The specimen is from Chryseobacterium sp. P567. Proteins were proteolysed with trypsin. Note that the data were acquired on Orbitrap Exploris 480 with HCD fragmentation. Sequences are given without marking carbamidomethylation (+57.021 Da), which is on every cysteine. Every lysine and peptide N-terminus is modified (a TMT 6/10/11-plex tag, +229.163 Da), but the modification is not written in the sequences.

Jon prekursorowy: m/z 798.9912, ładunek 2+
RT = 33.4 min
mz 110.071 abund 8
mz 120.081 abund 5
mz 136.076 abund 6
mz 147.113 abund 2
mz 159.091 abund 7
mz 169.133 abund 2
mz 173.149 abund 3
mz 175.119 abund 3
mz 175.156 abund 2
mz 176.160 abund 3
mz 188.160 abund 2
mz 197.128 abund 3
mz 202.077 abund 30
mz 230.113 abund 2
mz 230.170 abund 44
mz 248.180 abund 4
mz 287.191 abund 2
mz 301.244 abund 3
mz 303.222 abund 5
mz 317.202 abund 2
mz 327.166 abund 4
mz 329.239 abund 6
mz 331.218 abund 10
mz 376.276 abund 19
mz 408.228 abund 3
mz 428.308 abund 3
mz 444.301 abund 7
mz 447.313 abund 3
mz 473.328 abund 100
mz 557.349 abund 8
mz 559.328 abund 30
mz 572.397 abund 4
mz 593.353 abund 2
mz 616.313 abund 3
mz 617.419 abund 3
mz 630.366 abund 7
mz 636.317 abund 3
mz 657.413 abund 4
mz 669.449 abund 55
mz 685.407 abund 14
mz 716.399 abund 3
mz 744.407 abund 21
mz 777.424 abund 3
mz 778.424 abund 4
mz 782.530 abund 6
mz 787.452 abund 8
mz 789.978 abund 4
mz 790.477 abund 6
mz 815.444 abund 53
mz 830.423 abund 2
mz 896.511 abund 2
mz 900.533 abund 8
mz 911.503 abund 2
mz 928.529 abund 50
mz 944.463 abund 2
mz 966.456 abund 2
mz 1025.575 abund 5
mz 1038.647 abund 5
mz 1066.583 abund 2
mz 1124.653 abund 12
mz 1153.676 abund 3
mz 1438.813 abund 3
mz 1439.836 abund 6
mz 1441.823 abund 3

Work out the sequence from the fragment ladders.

The neutral mass is 1595.968 Da for the 2+ precursor at m/z 798.9912.

y fragments, read from the C-terminus, starting with one water and one proton (19.018):
y1 376.276: +357.258 = K(+229.16)
y2 473.328: +97.052 = P
y3 572.397: +99.069 = V
y4 669.449: +97.052 = P
y5 782.530: +113.081 = L/I
y 1038.647: +256.117 = possibly Q + Q
y 1153.676: +115.029 = D
From the last y ion to the whole peptide (MH+): 443.30 = a gap that fits L/I + T, after taking off the terminal +229.16 (order open)

b ions: N-terminus first, starting mass one proton (1.007):
b1 331.218: +330.211 = T with the terminal +229.16
b2 444.301: +113.083 = L/I
b3 559.328: +115.027 = D
b4 630.366: +71.038 = A
b5 744.407: +114.041 = N
b6 815.444: +71.037 = A
b7 928.529: +113.085 = L/I
b8 1025.575: +97.046 = P
b9 1124.653: +99.078 = V
Final b -> MH+ less water: 454.31 = a gap that fits K(+229.16) + P (order open)

TLDANAIPVPK matches; calculated mass 1595.965 Da. Note that the steps do not separate L from I.

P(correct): 99%
Annotation:
- 473.328: y2
- 669.449: y4
- 815.444: b6
- 928.529: b7
- 230.170: intact tag
- 559.328: b3
- 744.407: b5
- 376.276: y1
- 1124.653: b9
- 331.218: b1
- 900.533: a7
- 787.452: a6
- 444.301: b2
- 630.366: b4
- 790.477: prec-NH3^2+
- 782.530: y5
- 1038.647: y8
- 1025.575: b8
- 303.222: a1
- 789.978: prec-H2O^2+
- 572.397: y3
- 197.128: int. PV
- 1153.676: y9
- 911.503: b7-NH3
- 169.133: int. PV-CO